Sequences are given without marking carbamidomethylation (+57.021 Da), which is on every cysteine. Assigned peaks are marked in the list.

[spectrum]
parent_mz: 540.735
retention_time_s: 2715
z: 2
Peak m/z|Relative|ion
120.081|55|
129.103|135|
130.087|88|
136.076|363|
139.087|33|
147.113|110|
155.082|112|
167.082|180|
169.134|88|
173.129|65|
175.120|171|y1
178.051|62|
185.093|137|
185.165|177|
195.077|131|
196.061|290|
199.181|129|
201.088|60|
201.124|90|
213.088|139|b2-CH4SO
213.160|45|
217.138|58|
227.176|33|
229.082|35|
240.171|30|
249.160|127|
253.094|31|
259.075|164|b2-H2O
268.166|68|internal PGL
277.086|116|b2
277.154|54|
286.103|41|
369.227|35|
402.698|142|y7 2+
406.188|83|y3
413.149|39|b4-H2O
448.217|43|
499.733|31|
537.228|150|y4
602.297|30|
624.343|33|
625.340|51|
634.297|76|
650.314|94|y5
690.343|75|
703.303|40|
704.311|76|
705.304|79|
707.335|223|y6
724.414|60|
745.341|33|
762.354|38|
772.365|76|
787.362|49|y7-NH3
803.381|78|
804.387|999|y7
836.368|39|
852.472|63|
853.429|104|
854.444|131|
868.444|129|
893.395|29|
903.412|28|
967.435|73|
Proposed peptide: EM[Oxidation]PGLMACR
Probability: 99%
Formula: C42H73N13O14S3
Intensity explained: 37%
Protein match: Adenosylhomocysteinase (100101173, Q1HPU7)
Species: Bombyx mori
Order not shown by the fragments: E1-M2, A7-C8

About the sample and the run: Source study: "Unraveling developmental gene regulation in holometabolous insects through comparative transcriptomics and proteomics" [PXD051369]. The biological material was derived from Bombyx mori. Sample details: material: whole animal; time: pupa, day 3 post-pupation; stage: pupa. Protease used: trypsin. Note that the data were acquired on Orbitrap Exploris 480 with HCD fragmentation.